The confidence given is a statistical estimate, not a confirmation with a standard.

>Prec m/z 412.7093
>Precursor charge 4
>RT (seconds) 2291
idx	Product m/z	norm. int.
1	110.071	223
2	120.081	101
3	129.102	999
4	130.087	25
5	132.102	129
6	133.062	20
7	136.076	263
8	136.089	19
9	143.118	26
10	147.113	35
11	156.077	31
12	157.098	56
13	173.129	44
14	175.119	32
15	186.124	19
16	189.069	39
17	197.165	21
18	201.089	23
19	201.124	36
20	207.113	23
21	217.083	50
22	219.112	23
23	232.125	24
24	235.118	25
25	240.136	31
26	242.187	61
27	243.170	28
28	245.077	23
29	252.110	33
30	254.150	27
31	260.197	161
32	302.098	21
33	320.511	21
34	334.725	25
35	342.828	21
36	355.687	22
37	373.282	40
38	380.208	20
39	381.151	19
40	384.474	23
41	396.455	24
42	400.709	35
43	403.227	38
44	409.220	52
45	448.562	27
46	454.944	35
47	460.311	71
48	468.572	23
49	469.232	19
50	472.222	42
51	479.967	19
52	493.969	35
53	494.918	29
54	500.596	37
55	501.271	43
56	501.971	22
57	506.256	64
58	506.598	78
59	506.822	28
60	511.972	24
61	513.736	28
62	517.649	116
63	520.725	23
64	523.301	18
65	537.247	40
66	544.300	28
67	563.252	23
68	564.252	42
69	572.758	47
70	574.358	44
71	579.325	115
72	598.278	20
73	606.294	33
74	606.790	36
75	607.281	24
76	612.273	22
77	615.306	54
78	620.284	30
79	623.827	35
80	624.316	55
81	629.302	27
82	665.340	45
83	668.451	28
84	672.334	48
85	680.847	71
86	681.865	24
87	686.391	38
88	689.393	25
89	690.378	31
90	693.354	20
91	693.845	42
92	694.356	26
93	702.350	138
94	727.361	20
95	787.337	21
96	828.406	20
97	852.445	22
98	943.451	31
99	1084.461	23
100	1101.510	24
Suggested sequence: MGVNHEKYDNSLKI (confident)
Modifications: none; Matched intensity: 27%; Backbone bonds with an ion: 11 of 13; Source protein: Glyceraldehyde-3-phosphate dehydrogenase (GAPDH, P04406); Location: 133-146; Species: Homo sapiens; Residues whose order the peaks leave open: H5-K7
Interpreted peaks: 132.102 y1, 260.197 y2, 373.282 y3, 460.311 y4, 574.358 y5, 689.393 y6, 852.445 y7, 623.827 y10^2, 680.847 y11^2, 506.256 y13^3, 189.069 b2, 242.187 y2-H2O, 243.170 y2-NH3, 615.306 y10-NH3^2, 672.334 y11-NH3^2, 381.151 int(NHE), 110.071 Imm-H, 136.076 Imm-Y

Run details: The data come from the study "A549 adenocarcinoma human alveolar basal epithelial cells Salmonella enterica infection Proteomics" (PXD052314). Species listed for the study: Escherichia coli and Homo sapiens. Sample details: strain: A549; material: cells. The peptides were not produced by a protease digestion step. Instrument = Orbitrap Exploris 480; fragmentation = HCD.